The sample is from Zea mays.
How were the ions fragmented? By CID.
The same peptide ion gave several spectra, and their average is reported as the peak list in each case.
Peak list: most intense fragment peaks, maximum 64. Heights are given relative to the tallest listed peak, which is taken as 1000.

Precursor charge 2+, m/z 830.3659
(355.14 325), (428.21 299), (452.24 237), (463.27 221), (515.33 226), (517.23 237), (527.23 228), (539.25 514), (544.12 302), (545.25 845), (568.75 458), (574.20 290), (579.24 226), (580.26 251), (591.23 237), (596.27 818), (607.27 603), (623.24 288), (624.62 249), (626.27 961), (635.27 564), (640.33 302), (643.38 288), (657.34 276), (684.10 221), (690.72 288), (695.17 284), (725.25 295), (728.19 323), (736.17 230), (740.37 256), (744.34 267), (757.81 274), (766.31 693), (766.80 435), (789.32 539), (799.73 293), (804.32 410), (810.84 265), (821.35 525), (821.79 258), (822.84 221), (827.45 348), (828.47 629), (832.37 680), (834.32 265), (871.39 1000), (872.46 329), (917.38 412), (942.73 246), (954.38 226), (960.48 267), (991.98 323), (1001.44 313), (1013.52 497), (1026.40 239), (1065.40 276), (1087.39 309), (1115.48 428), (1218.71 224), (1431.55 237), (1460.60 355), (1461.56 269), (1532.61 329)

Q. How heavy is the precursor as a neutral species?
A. Mass (neutral) 1658.717 Da, computed as (m/z − 1.00728) × 2.

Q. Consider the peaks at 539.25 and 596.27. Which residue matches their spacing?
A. The gap comes to 57.02. The residue that fits is glycine (G), residue mass 57.02.

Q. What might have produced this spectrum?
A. KASEEDEGAFGSGGYR 0.99

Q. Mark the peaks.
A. {"y5": 539.25, "y6": 596.27, "y9": 871.39, "y11": 1115.48, "y14": 1460.60, "y15(2+)": 766.31, "b5": 545.25, "b7": 789.32, "b9": 917.38, "y6-NH3": 579.24, "y15-NH3(2+)": 757.81, "b5-H2O": 527.23, "p-H2O(2+)": 821.35, "y15(2+) isotope": 766.80}

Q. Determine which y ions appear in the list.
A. y5, y6, y9, y11, y14 and y15.

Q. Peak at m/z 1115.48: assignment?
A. Ion: y11. m/z: 1115.48. Corresponds to the last 11 residues (DEGAFGSGGYR), charge 1+.